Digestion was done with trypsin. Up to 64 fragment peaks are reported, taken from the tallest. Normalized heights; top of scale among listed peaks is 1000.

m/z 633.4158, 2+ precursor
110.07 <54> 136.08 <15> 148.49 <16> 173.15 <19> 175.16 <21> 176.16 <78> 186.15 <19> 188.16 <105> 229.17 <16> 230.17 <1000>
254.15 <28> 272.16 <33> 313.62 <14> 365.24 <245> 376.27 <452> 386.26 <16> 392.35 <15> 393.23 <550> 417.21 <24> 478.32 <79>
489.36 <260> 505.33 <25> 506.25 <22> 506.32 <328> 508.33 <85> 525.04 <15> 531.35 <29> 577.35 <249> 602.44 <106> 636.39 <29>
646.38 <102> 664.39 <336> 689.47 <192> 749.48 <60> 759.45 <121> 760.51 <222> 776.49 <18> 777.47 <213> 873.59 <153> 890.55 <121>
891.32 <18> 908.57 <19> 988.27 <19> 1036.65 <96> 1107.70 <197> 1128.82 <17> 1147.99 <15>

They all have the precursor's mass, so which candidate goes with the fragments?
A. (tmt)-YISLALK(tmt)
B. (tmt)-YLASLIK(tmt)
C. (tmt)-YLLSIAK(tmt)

B

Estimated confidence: very high, 99%
Peak identities:
- 376.27: y_1
- 489.36: y_2
- 602.44: y_3
- 689.47: y_4
- 760.51: y_5
- 873.59: y_6
- 393.23: b_1
- 506.32: b_2
- 577.35: b_3
- 664.39: b_4
- 777.47: b_5
- 890.55: b_6
- 646.38: b_4-H2O
- 759.45: b_5-H2O
- 365.24: a_1
- 478.32: a_2
- 636.39: a_4
- 749.48: a_5
- 254.15: internal LAS-H2O
- 272.16: internal LAS
- 136.08: imm(Y)
- 230.17: cleaved tag